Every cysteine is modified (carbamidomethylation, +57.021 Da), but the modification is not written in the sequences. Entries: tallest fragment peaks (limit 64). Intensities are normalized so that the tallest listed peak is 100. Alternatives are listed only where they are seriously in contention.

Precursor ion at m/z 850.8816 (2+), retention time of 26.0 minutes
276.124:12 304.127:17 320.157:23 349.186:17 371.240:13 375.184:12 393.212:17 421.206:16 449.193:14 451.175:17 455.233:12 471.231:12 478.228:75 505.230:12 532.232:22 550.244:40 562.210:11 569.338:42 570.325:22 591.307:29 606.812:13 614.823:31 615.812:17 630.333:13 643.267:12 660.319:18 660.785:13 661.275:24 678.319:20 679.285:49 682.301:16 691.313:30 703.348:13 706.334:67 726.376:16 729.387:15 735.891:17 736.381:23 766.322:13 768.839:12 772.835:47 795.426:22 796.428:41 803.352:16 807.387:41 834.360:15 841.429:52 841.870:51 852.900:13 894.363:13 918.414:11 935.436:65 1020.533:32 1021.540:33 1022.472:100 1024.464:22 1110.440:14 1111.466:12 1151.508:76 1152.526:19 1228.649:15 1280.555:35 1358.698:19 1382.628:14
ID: VGYTEESQTDIEAMK
Conf.: 0.99
PTMs: none; Elemental formula: C71H113N17O29S; Error: -7.3 ppm; Precursor neutral mass: 1699.749 Da
Peak annotations: y9 = 1022.472 | y10 = 1151.508 | y4 = 478.228 | y6 = 706.334 | y8 = 935.436 | precursor-H2O(2+) = 841.870 | b6 = 679.285 | y13(2+) = 772.835 | y7 = 807.387 | b5 = 550.244 | y11 = 1280.555 | y5 = 591.307 | b6-H2O = 661.275 | b3 = 320.157 | b5-H2O = 532.232 | y3 = 349.186 | internal GYTE = 451.175 | a4 = 393.212 | b4 = 421.206 | y12-H2O(2+) = 682.301 | b10 = 1110.440 | b8 = 894.363 | b7 = 766.322 | y8-NH3 = 918.414

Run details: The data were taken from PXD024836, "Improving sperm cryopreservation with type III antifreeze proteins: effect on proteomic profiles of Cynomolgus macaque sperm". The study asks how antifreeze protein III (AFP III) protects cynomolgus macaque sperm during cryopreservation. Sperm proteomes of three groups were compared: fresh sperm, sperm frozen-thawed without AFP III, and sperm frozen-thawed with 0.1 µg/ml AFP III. Sample details: organism: Macaca fascicularis; material: sperm. Enzyme: trypsin. The peptides were measured on timsTOF Pro.